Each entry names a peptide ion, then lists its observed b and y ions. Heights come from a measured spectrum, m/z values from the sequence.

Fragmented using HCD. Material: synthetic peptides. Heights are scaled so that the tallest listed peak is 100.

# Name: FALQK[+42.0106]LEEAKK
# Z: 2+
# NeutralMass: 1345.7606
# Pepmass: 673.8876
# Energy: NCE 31
m/z;RelativeIntensity;assignment
147.113;22;y1+
219.113;86;b2+
275.208;17;y2+
332.197;18;b3+
346.245;21;y3+
444.263;4;y7++
460.255;9;b4+
475.287;20;y4+
508.293;21;y8++
564.835;79;y9++
600.353;36;y10++
604.330;32;y5+
630.361;13;b5+
717.414;59;y6+
743.445;6;b6+
872.488;3;b7+
887.520;100;y7+
1001.530;4;b8+
1015.578;59;y8+
1072.567;4;b9+
1128.662;48;y9+
1199.699;10;y10+

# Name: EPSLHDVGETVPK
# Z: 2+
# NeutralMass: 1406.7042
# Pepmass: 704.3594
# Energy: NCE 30
m/z;RelativeIntensity;assignment
147.113;9;y1+
227.103;5;b2+
244.166;100;y2+
343.234;2;y3+
444.282;2;y4+
491.254;11;y9++
547.796;1;y10++
564.278;2;b5+
591.312;4;y11++
630.346;5;y6+
639.838;12;y12++
679.305;2;b6+
729.414;4;y7+
778.373;2;b7+
844.441;10;y8+
964.437;2;b9+
981.500;12;y9+
1065.485;5;b10+
1094.584;1;y10+
1164.553;10;b11+
1181.616;4;y11+

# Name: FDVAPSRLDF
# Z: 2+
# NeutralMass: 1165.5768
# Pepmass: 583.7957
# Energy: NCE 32
m/z;RelativeIntensity;assignment
166.086;6;y1+
263.103;47;b2+
281.113;1;y2+
362.171;20;b3+
367.695;13;y6++
387.201;2;b7++
403.214;2;y7++
433.208;2;b4+
550.298;2;y4+
637.330;5;y5+
734.383;100;y6+
805.420;47;y7+
886.478;1;b8+
904.489;23;y8+
1001.505;2;b9+
1019.516;10;y9+

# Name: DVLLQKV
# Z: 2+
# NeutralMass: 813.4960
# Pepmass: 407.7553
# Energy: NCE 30
m/z;RelativeIntensity;assignment
118.086;19;y1+
215.103;73;b2+
246.181;62;y2+
300.708;11;y5++
328.187;22;b3+
374.240;32;y3+
487.324;59;y4+
600.408;100;y5+

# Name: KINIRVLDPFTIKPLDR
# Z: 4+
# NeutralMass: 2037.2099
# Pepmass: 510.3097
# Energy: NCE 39
m/z;RelativeIntensity;assignment
175.119;28;y1+
242.186;3;b2+
250.645;11;y4++
290.146;3;y2+
314.692;4;y5++
371.235;2;y6++
403.230;10;y3+
419.287;2;b7++
421.758;3;y7++
476.801;18;b8++
495.293;3;y8++
500.283;100;y4+
525.327;5;b9++
543.819;8;y9++
598.861;6;b10++
599.684;2;y15+++
628.378;22;y5+
637.379;4;y16+++
649.385;3;b11++
741.462;9;y6+
837.567;2;b7+
842.509;12;y7+
952.594;12;b8+

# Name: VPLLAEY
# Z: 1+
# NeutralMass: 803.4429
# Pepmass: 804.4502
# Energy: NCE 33
m/z;RelativeIntensity;assignment
182.081;4;y1+
197.128;64;b2+
310.213;100;b3+
311.124;9;y2+
382.161;4;y3+
423.297;63;b4+
494.334;39;b5+
495.245;8;y4+
623.376;26;b6+
705.382;30;y6+

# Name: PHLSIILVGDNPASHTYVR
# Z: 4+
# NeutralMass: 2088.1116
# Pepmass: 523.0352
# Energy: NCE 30
m/z;RelativeIntensity;assignment
175.119;7;y1+
235.119;17;b2+
274.187;3;y2+
331.205;3;b6++
338.182;1;y5++
348.203;7;b3+
381.698;3;y6++
387.747;5;b7++
417.217;12;y7++
435.235;10;b4+
437.251;5;y3+
439.218;4;y12+++
465.743;42;y8++
522.765;35;y9++
538.298;12;y4+
548.319;38;b5+
580.278;12;y10++
608.789;100;y11++
658.323;64;y12++
661.403;65;b6+
675.357;15;y5+
714.865;20;y13++
762.389;19;y6+
774.487;29;b7+
833.426;10;y7+
930.479;26;y8+
1044.522;2;y9+
1216.571;3;y11+

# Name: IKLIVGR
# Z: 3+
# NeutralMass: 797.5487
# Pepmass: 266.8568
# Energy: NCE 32
m/z;RelativeIntensity;assignment
175.119;55;y1+
232.140;100;y2+
242.186;28;b2+
331.209;57;y3+
355.270;19;b3+
444.293;25;y4+
557.377;14;y5+

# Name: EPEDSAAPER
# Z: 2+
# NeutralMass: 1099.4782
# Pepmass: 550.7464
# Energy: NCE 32
m/z;RelativeIntensity;assignment
175.119;13;y1+
227.103;5;b2+
304.162;3;y2+
401.214;100;y3+
472.251;63;y4+
486.225;12;y9++
543.289;49;y5+
630.321;48;y6+
745.348;33;y7+
874.390;22;y8+

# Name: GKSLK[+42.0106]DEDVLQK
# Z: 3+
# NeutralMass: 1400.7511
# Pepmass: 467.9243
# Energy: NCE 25
m/z;RelativeIntensity;assignment
147.113;37;y1+
186.124;45;b2+
244.166;6;y4++
275.171;31;y2+
278.676;39;b5++
336.190;20;b6++
386.240;29;b4+
388.255;84;y3+
423.714;10;y7++
458.225;18;b8++
487.324;27;y4+
508.767;28;y8++
556.345;35;b5+
602.351;100;y5+
608.825;6;y10++
671.372;38;b6+
731.393;37;y6+
800.415;6;b7+
846.420;78;y7+
915.442;25;b8+
1014.510;9;b9+

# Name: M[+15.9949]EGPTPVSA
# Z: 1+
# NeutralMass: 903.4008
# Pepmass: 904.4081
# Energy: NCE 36
m/z;RelativeIntensity;assignment
177.087;14;y2+
276.155;9;y3+
277.085;100;b2+
334.107;71;b3+
373.208;96;y4+
431.159;5;b4+
474.256;4;y5+
532.207;12;b5+
571.309;4;y6+
628.330;6;y7+
629.260;2;b6+